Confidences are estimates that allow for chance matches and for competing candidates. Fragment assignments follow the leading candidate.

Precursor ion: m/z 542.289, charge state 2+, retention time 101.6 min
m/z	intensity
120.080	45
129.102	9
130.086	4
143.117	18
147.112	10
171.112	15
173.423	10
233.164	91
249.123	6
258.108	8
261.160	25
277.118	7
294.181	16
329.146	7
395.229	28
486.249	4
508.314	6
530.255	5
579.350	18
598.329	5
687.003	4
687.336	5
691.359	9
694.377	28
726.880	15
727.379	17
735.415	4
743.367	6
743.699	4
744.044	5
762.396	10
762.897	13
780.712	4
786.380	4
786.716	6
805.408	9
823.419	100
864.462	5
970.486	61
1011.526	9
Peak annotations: 147.112 (y1); 294.181 (y2); 395.229 (y3); 508.314 (y4); 579.350 (y5); 694.377 (y6); 823.419 (y7); 970.486 (y8); 261.160 (b2); 129.102 (y1-H2O); 130.086 (y1-NH3); 805.408 (y7-H2O); 233.164 (a2); 249.123 (int. TF); 277.118 (int. FE); 120.080 (imm. F)
Likeliest peptide: IFEDAITFK - confident
Molecular formula: C52H78N10O15 | Calculated mass: 1082.5648 Da | Intensity explained: 71% | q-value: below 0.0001

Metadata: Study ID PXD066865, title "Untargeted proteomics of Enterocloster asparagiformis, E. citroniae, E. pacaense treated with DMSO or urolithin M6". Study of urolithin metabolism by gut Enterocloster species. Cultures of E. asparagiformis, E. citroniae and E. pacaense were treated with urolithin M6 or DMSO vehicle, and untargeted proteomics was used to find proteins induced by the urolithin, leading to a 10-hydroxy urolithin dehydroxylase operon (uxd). Conditions of this sample: material: cell lysate; treatment: vehicle (DMSO); time: 4 h. Proteolysis was carried out with trypsin. Data acquired on Orbitrap Fusion.